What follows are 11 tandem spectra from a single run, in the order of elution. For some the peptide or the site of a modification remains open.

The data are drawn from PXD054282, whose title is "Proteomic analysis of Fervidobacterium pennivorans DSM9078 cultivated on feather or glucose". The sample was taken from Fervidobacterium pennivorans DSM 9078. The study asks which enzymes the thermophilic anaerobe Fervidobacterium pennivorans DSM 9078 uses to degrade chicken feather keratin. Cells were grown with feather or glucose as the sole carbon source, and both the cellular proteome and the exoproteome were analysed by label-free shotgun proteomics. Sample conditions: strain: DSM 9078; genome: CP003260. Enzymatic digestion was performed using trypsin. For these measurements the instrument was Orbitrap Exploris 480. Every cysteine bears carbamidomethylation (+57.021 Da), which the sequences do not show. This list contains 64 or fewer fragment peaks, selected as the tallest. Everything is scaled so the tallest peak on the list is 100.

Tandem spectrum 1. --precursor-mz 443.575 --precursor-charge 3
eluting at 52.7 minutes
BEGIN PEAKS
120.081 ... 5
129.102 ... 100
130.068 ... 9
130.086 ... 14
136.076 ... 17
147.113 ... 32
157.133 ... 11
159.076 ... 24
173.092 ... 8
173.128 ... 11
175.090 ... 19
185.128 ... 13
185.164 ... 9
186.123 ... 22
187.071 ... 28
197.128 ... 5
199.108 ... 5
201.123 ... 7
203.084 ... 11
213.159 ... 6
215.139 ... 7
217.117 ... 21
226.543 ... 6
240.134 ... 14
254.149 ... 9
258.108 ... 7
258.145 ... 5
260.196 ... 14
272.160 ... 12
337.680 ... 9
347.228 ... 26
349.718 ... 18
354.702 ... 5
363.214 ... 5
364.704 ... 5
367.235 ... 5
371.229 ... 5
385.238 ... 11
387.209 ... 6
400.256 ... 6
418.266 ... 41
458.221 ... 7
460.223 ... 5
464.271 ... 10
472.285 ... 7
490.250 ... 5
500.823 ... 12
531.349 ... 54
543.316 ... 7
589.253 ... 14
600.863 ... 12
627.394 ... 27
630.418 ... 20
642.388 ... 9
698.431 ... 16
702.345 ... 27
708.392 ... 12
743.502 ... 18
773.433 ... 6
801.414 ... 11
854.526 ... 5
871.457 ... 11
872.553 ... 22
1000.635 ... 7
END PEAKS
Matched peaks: 120.08: imm F | 136.08: imm Y | 199.11: y(2)-H2O+ | 217.12: y(2)+ | 272.16: b(5)-H2O++ | 354.70: b(6)++ | 464.27: b(4)+ | 543.32: b(5)-H2O+ | 708.39: b(6)+ | 871.46: b(7)+
Proposed peptide: RHGIPFYVAAPT [65%]; anything else [35%]

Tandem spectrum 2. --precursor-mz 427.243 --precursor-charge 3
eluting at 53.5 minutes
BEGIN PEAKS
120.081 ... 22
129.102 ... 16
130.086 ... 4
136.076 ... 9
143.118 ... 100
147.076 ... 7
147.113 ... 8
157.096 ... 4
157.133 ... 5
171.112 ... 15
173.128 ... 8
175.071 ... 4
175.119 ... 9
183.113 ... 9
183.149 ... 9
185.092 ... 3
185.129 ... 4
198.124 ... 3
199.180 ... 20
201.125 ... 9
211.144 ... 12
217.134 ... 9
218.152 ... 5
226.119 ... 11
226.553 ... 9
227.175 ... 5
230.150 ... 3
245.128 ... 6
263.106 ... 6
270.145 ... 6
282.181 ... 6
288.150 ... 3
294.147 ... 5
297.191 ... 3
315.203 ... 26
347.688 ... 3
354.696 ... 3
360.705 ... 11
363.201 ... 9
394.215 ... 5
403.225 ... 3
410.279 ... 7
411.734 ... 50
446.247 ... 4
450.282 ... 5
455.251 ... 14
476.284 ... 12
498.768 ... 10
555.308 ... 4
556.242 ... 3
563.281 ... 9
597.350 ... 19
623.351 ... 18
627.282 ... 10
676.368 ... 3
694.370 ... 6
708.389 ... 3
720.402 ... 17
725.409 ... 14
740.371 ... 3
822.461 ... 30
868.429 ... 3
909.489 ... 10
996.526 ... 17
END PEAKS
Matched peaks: 120.08: imm F | 129.10: y(1)-H2O+ | 130.09: y(1)-NH3+ | 143.12: a(2)+ | 147.08: int. SS-CO | 147.11: y(1)+ | 157.10: int. SP-CO | 171.11: b(2)+ | 173.13: int. IS-CO | 175.07: int. SS | 183.11: int. IS-H2O | 185.09: int. SP | 198.12: int. PQ-CO | 199.18: int. II-CO | 201.13: int. IS | 217.13: y(3)-NH3++ | 226.12: int. PQ | 227.18: int. II | 354.70: y(5)-NH3++ | 403.23: y(6)-NH3++ | 411.73: y(6)++ | 446.25: y(7)-H2O++ | 450.28: y(3)+ | 455.25: y(7)++ | 498.77: y(8)++ | 555.31: b(6)+ | 597.35: y(4)+ | 708.39: y(5)-NH3+ | 725.41: y(5)+ | 822.46: y(6)+ | 909.49: y(7)+ | 996.53: y(8)+
Proposed peptide: GIISSPQFFRK [99%]
Organism: Fervidobacterium pennivorans
Peptide ends: one end was not made by the enzyme

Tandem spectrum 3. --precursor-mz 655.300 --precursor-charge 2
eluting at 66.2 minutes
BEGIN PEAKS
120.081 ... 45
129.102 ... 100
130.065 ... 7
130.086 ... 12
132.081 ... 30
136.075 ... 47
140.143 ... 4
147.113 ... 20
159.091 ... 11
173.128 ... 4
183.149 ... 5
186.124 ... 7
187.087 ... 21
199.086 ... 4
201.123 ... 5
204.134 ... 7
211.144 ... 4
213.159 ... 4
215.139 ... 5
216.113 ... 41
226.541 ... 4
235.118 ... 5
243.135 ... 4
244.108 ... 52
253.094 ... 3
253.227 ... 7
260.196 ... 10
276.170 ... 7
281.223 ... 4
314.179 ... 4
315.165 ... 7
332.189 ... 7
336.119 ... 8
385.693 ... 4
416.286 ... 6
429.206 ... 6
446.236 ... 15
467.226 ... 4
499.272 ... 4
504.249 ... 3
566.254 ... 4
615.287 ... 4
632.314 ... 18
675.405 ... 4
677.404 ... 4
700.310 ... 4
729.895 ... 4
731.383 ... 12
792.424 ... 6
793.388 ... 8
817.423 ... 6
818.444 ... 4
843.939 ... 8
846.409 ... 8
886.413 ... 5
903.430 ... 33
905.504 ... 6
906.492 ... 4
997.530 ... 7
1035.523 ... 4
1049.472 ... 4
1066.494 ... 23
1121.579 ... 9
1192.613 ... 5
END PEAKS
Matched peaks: 129.10: y(1)-H2O+ | 130.09: y(1)-NH3+ | 136.08: imm Y | 147.11: y(1)+ | 159.09: imm W | 186.12: y(2)-H2O+ | 204.13: y(2)+ | 216.11: a(2)+ | 244.11: b(2)+ | 314.18: y(3)-H2O+ | 315.17: y(3)-NH3+ | 332.19: y(3)+ | 336.12: int. YGD | 429.21: y(4)-NH3+ | 446.24: y(4)+ | 615.29: y(5)-NH3+ | 632.31: y(5)+ | 731.38: y(6)+ | 846.41: y(7)+ | 903.43: y(8)+ | 1049.47: y(9)-NH3+ | 1066.49: y(9)+
Proposed peptide: GWYGDVWNQGK [99%]
Organism: Fervidobacterium pennivorans
Peptide ends: one end was not made by the enzyme

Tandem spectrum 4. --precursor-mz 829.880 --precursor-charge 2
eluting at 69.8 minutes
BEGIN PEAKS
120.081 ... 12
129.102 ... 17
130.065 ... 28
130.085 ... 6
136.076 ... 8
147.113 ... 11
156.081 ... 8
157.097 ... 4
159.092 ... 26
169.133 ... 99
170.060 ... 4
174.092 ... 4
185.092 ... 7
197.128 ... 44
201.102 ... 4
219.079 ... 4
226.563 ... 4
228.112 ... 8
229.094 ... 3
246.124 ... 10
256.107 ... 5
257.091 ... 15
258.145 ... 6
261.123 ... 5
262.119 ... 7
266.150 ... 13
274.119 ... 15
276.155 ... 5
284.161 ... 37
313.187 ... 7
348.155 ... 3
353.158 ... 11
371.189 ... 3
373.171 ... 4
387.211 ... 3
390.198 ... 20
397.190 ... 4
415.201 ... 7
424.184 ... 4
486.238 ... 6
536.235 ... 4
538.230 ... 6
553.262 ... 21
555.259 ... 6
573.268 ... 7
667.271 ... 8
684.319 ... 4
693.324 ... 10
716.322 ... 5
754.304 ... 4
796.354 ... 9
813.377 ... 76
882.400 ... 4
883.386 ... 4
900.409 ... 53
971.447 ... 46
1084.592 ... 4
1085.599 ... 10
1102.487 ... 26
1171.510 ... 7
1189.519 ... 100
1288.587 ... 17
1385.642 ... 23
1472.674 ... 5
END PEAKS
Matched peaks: 129.10: y(1)-H2O+ | 130.09: y(1)-NH3+ | 136.08: imm Y | 147.11: y(1)+ | 157.10: int. SP-CO | 159.09: imm W | 169.13: int. PV-CO | 185.09: int. SP | 197.13: int. PV | 219.08: int. SM | 246.12: a(2)+ | 256.11: b(2)-H2O+ | 258.15: y(2)-H2O+ | 261.12: int. PY | 266.15: int. SPV-H2O | 274.12: b(2)+ | 276.16: y(2)+ | 284.16: int. SPV | 348.16: int. SPY | 353.16: b(3)-H2O+ | 371.19: int. SPVS | 373.17: y(3)-NH3+ | 390.20: y(3)+ | 415.20: int. PVSM | 424.18: int. PYY | 486.24: int. PVSMA | 536.24: y(4)-NH3+ | 538.23: int. PYYN | 553.26: y(4)+ | 573.27: int. PVSMAS | 667.27: int. PYYNE | 684.32: y(12)-H2O++ | 693.32: y(12)++ | 716.32: y(5)+ | 796.35: y(6)-NH3+ | 813.38: y(6)+ | 882.40: y(7)-H2O+ | 883.39: y(7)-NH3+ | 900.41: y(7)+ | 971.45: y(8)+ | 1102.49: y(9)+ | 1171.51: y(10)-H2O+ | 1189.52: y(10)+ | 1288.59: y(11)+ | 1385.64: y(12)+ | 1472.67: y(13)+
Proposed peptide: WSPVSMASPYYNEK [99%]
Organism: Fervidobacterium pennivorans
Peptide ends: one end was not made by the enzyme

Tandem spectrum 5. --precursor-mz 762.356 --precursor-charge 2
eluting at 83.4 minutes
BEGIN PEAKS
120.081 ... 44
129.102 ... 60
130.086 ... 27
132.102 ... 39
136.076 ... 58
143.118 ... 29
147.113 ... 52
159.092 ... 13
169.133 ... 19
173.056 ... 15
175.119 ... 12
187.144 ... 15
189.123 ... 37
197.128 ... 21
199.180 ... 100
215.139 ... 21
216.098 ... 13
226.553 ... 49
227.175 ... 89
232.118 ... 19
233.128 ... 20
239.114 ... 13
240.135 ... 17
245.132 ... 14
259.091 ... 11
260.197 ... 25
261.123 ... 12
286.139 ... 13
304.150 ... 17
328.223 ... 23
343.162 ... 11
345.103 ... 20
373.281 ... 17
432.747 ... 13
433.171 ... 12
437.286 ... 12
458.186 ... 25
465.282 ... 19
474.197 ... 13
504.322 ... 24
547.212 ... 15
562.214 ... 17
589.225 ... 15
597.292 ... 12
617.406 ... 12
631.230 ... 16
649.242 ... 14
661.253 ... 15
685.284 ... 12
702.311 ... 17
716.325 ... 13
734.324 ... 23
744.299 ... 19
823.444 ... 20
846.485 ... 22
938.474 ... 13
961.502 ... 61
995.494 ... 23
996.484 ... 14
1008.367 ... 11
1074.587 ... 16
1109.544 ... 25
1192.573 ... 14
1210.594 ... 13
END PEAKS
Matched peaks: 132.10: y(1)+ | 136.08: imm Y | 189.12: y(2)+ | 199.18: a(2)+ | 227.18: b(2)+ | 286.14: y(3)-H2O+ | 304.15: y(3)+ | 328.22: b(3)+ | 547.21: int. PGDNY | 661.25: int. PGDNYN
Proposed peptide: ILTPGDNYNTMDGL [70%]; anything else [30%]

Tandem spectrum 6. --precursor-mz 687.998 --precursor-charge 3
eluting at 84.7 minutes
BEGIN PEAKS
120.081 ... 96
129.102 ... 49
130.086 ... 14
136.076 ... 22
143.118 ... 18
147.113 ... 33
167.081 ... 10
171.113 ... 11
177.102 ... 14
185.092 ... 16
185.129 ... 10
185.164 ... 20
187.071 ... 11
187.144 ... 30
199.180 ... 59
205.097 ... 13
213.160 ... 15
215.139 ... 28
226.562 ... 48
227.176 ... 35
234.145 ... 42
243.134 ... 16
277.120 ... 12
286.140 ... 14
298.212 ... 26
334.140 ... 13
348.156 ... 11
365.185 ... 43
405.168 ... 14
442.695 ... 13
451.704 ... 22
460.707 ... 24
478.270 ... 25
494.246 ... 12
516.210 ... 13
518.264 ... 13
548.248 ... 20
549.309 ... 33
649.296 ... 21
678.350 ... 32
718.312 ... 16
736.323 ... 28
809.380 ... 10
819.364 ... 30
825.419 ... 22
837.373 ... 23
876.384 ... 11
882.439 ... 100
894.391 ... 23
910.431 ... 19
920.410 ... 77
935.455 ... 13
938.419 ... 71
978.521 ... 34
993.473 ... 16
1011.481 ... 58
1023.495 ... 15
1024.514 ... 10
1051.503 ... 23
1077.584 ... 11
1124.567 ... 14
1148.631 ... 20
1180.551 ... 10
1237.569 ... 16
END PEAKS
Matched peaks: 120.08: imm F | 129.10: y(1)-H2O+ | 130.09: y(1)-NH3+ | 147.11: y(1)+ | 177.10: int. GF-CO | 185.13: int. AL | 187.07: int. EG | 187.14: int. TL-CO | 205.10: int. GF | 215.14: int. TL | 234.15: y(2)+ | 243.13: int. LE | 277.12: int. FE | 334.14: int. EGF | 348.16: y(3)-NH3+ | 365.19: y(3)+ | 460.71: b(8)-H2O++ | 478.27: y(4)+ | 548.25: b(4)+ | 549.31: y(5)+ | 649.30: b(5)+ | 678.35: y(6)+ | 718.31: b(6)-H2O+ | 736.32: b(6)+ | 809.38: a(7)+ | 819.36: b(7)-H2O+ | 825.42: y(7)+ | 837.37: b(7)+ | 882.44: y(8)+ | 910.43: a(8)+ | 920.41: b(8)-H2O+ | 938.42: b(8)+ | 993.47: y(9)-H2O+ | 1011.48: y(9)+ | 1051.50: b(9)+ | 1124.57: y(10)+ | 1180.55: b(10)+ | 1237.57: b(11)+
Proposed peptide: FREDTSTTLEGFEALMSK [99%]
Organism: Fervidobacterium pennivorans
Peptide ends: one end was not made by the enzyme

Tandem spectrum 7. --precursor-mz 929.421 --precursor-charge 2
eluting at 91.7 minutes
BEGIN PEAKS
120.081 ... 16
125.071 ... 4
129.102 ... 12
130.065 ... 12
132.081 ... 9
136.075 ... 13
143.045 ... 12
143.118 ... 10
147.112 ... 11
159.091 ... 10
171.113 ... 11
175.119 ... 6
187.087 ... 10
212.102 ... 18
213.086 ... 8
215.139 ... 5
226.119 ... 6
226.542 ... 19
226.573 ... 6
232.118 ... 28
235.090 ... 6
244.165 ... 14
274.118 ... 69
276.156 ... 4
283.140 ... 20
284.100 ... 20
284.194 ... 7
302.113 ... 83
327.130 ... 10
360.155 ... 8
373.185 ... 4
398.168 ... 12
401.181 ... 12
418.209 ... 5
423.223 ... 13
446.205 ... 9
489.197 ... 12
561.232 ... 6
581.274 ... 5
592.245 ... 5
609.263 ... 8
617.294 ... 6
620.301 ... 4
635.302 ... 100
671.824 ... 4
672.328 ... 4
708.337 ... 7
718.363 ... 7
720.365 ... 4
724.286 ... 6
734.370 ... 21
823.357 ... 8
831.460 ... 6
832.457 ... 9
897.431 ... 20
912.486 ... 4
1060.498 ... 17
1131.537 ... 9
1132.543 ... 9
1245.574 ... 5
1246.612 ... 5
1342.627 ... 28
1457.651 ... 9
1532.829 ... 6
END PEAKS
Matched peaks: 120.08: imm F | 129.10: y(1)-H2O+ | 136.08: imm Y | 147.11: y(1)+ | 159.09: imm W | 212.10: int. PN | 213.09: int. DP | 274.12: a(2)+ | 276.16: y(2)+ | 283.14: int. PNA | 284.10: b(2)-H2O+ | 302.11: b(2)+ | 327.13: int. DPN | 360.16: int. PDF | 373.19: a(3)+ | 398.17: int. AYY | 401.18: b(3)+ | 423.22: y(3)+ | 446.21: int. PNAY | 489.20: int. PDFE | 609.26: int. PNAYY | 617.29: y(5)-H2O+ | 635.30: y(5)+ | 671.82: y(11)++ | 672.33: y(11)++ isotope | 708.34: int. PNAYYV | 734.37: y(6)+ | 897.43: y(7)+ | 1060.50: y(8)+ | 1131.54: y(9)+ | 1132.54: y(9)+ isotope | 1245.57: y(10)+ | 1342.63: y(11)+ | 1457.65: y(12)+
Proposed peptide: DWVDPNAYYVPDFEK [99%]
Organism: Fervidobacterium pennivorans
Peptide ends: one end was not made by the enzyme

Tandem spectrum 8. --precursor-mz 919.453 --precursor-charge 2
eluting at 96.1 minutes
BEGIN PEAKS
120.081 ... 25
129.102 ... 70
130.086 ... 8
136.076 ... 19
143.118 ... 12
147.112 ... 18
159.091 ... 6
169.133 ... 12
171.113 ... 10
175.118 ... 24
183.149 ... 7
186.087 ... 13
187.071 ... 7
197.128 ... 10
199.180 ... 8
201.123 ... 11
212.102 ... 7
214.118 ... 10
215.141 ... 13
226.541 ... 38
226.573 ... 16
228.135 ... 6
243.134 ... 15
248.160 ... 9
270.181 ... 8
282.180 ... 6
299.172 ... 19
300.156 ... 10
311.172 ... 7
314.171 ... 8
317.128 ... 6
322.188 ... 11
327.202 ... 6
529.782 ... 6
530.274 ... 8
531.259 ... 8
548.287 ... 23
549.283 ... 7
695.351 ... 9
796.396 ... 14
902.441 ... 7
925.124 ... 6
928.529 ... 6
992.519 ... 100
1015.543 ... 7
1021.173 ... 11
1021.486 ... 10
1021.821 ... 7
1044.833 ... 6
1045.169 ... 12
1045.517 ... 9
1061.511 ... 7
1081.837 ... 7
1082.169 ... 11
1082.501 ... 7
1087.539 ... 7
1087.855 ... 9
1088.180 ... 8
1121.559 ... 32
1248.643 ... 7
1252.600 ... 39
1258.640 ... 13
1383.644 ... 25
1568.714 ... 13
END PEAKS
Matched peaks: 120.08: imm F | 129.10: a(2)+ | 143.12: int. IG-CO | 169.13: int. PV-CO | 171.11: int. IG | 175.12: y(1)+ | 186.09: int. GQ | 197.13: int. PV | 201.12: int. VT | 270.18: b(3)+ | 299.17: int. IGQ | 317.13: int. GQM | 322.19: y(2)+ | 327.20: b(4)+ | 530.27: y(4)-H2O+ | 531.26: y(4)-NH3+ | 548.29: y(4)+ | 695.35: y(5)+ | 796.40: y(6)+ | 992.52: y(8)+ | 1121.56: y(9)+ | 1252.60: y(10)+ | 1383.64: y(11)+ | 1568.71: y(13)+
Proposed peptide: GVIGQMMEPVTFPEFR [99%]
Organism: Fervidobacterium pennivorans
Peptide ends: one end was not made by the enzyme

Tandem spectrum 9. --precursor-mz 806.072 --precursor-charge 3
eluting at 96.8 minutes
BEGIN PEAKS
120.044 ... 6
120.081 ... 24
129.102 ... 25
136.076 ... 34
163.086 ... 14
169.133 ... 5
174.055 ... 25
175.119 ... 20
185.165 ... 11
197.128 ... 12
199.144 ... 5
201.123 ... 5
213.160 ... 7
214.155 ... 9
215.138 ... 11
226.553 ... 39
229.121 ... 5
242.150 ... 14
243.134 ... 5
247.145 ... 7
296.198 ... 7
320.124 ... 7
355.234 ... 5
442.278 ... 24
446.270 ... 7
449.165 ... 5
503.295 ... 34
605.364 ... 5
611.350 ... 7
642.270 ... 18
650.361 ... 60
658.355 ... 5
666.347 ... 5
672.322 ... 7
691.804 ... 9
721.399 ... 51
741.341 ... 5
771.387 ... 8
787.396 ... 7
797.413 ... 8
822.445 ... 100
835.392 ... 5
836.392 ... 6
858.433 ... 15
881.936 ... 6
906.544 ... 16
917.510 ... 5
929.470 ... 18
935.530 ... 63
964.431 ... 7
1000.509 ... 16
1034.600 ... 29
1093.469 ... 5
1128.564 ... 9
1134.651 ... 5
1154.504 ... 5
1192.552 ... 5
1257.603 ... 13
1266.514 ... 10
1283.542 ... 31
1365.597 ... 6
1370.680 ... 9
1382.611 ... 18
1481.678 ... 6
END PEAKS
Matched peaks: 120.08: imm F | 136.08: imm Y | 163.09: a(1)+ | 175.12: y(1)+ | 185.17: int. VI-CO | 197.13: int. IT-H2O | 199.14: int. VV | 201.12: int. TV | 213.16: int. VI | 215.14: int. IT | 320.12: b(2)+ | 446.27: y(4)+ | 449.17: b(3)+ | 503.30: y(5)+ | 642.27: b(10)++ | 650.36: y(6)+ | 691.80: b(11)++ | 721.40: y(7)+ | 741.34: b(12)++ | 822.45: y(8)+ | 835.39: b(6)-H2O+ | 935.53: y(9)+ | 1034.60: y(10)+ | 1154.50: b(9)+ | 1266.51: b(10)-NH3+ | 1283.54: b(10)+ | 1382.61: b(11)+ | 1481.68: b(12)+
Proposed peptide: W[Trp->Kynurenin]EEYKLDDAEVVITAFGTVAR [90%]
Organism: Fervidobacterium pennivorans

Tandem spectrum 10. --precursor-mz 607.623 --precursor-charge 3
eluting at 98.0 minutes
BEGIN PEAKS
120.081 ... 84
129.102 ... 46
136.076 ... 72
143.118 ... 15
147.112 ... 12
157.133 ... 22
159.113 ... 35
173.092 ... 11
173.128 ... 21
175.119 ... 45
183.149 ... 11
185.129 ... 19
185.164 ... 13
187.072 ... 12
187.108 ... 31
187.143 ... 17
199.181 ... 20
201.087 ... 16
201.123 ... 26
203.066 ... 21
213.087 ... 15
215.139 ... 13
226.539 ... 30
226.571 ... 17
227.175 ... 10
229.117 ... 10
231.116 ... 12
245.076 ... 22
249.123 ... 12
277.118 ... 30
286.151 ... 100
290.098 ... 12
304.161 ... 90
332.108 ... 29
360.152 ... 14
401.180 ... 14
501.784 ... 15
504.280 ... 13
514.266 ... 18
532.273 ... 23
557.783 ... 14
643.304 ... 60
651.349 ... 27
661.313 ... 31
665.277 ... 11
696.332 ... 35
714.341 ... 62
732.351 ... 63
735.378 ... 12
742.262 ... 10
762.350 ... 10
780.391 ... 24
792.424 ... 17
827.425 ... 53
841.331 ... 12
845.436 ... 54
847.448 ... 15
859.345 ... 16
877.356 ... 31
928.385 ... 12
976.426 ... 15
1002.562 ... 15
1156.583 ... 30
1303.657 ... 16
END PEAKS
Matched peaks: none
Proposed peptide: no peptide assigned

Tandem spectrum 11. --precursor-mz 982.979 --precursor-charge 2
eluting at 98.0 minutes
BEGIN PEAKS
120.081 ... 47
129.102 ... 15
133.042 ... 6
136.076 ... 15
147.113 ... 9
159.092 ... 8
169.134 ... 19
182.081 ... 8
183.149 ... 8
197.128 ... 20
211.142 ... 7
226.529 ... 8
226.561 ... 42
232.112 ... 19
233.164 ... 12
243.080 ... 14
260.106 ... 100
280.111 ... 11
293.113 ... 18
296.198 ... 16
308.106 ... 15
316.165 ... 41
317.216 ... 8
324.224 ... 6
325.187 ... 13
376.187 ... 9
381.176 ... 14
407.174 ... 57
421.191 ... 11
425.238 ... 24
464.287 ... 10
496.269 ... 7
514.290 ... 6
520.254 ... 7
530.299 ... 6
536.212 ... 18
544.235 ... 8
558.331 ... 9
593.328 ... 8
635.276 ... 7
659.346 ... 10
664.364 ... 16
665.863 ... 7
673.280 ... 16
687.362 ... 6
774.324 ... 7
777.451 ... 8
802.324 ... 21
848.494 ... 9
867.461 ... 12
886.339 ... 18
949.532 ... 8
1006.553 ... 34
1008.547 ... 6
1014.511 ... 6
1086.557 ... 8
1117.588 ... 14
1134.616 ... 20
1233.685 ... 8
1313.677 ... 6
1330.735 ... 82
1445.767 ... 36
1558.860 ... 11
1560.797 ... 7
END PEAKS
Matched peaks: 136.08: imm Y | 182.08: y(1)+ | 293.11: y(2)-H2O+ | 530.30: b(5)+ | 659.35: b(6)+ | 886.34: y(7)+ | 1233.69: b(12)+
Proposed peptide: YAPVVEPILPPGEYEEY [60%]; anything else [40%]